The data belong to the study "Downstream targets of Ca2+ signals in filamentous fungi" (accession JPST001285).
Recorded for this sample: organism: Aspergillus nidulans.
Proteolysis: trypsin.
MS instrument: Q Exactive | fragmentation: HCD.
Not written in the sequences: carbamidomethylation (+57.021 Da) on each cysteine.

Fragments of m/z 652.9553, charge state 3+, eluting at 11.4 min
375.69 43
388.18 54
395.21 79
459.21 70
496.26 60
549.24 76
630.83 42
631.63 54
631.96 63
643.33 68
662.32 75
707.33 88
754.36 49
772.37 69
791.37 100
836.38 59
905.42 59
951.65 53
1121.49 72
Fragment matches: 459.21: y3 +HM[+15.9949]R; 707.33: y5 +FT; 836.38: y6 +E; 549.24: b4; 662.32: b5 +L; 791.37: b6 +E; 905.42: b8 +GG; 1121.49: b10 +SE; 395.21: y3-64; 496.26: y4-64; 643.33: y5-64; 772.37: y6-64
Likeliest peptide: YRNDLEGGSEEFTHM[+15.9949]R 0.90
PTMs: oxidation on M15
Calculated mass: 1955.8432 Da
Precursor error: +0.5 ppm
Matched intensity: 71%
Bond coverage: 7 of 15
Observed mass: 1955.844 Da
Order not fixed by the main ion series: Y1-D4, S9-E10, F12-T13, H14-R16